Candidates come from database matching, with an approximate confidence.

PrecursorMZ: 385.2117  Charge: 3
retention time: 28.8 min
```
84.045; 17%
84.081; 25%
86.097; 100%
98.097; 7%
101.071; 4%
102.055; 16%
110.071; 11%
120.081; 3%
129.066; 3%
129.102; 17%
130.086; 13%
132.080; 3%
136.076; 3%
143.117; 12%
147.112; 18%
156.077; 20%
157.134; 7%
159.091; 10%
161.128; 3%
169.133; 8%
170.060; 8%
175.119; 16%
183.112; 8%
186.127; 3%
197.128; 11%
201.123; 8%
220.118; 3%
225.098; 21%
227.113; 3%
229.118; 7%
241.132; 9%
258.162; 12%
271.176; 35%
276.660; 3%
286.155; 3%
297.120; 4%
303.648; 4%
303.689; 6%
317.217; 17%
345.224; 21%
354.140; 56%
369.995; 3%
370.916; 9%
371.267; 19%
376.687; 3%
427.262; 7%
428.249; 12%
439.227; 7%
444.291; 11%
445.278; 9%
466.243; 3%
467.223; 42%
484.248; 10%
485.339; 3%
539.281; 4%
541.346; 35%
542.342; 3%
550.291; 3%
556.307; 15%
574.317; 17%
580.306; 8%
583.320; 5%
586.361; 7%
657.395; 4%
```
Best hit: SHEIIEQGLK (0.99)
Modified residues: none
Molecular formula: C50H84N14O17
Cleavages seen: 7 of 9
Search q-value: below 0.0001
Observed mass: 1152.613 Da
Peak identities: imm(E-18) (84.045), imm(K-17) (84.081), imm(L/I) (86.097), imm(Q) (101.071), imm(E) (102.055), imm(H) (110.071), y1-18 (129.102), y1-17 (130.086), y1 (147.112), b2 (225.098), y3 (317.217), b3 (354.140), y4-18 (427.262), y4-17 (428.249), a4 (439.227), y4 (445.278), b4 (467.223), y5-18 (556.307), y5 (574.317), b5 (580.306)

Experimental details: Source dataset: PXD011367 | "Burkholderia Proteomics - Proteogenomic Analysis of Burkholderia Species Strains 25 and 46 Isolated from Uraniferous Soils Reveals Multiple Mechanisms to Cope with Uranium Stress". organism=Burkholderia sp. H5.7(2011). Experimental condition: strain: SRS-46; genome: SAMN08567954; material: cells; treatment: uranyl nitrate; dose: 1000 µM uranium; time: 1 day; medium: 4 M medium with 0.04% yeast extract. Digestion: trypsin. Mass spectrometer: Q Exactive.